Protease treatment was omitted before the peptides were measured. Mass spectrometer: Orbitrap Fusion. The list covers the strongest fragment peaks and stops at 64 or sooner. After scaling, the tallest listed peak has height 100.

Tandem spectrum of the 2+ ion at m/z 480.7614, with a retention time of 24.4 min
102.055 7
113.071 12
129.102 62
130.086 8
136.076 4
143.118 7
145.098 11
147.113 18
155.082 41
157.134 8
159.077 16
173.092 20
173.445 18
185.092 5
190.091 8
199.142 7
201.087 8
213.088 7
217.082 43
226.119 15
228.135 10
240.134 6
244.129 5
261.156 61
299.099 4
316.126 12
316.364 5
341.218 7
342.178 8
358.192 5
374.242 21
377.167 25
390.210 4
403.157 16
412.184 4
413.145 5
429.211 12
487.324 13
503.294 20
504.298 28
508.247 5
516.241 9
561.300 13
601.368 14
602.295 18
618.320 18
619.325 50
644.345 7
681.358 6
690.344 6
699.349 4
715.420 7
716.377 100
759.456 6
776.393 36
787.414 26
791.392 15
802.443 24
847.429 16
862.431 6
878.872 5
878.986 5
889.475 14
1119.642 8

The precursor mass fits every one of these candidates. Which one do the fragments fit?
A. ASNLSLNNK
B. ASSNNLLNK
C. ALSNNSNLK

Option B.

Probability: 99%
Peak labels:
m/z 129.102: y1-H2O
m/z 130.086: y1-NH3
m/z 147.113: y1
m/z 159.077: b2
m/z 244.129: y2-NH3
m/z 261.156: y2
m/z 374.242: y3
m/z 487.324: y4
m/z 601.368: y5
m/z 802.443: y7
m/z 889.475: y8
Probably co-isolated: VATEGSREL/2 at m/z 481.25, with y5 561.300, y6 690.344, y7 791.392, y8 862.431